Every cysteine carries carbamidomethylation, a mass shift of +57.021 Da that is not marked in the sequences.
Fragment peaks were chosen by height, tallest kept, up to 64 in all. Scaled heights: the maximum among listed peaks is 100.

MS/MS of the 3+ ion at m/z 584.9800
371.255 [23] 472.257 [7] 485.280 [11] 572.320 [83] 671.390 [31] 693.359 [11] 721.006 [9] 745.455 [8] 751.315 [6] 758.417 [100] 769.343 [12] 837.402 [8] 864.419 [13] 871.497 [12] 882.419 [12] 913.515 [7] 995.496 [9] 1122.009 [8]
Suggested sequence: FYTLEDLLSVSNPVR (confidence 90%)
Mods: none
Formula: C80H125N19O25
Monoisotopic mass: 1751.9094 Da
Error: +5.0 ppm
Backbone bonds with an ion: 6 of 14
Observed mass: 1751.918 Da
Residues the ladder does not order: F1-D6, N12-R15
Annotated peaks:
- y4, 485.280
- y5, 572.320
- y6, 671.390
- b6-18, 751.315
- y7, 758.417
- b6, 769.343
- b7-18, 864.419
- y8, 871.497
- b7, 882.419
- b8, 995.496

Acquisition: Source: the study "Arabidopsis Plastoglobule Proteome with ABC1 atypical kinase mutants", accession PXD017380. organism=Arabidopsis thaliana. Protein digestion was performed with trypsin. Instrument = Q Exactive.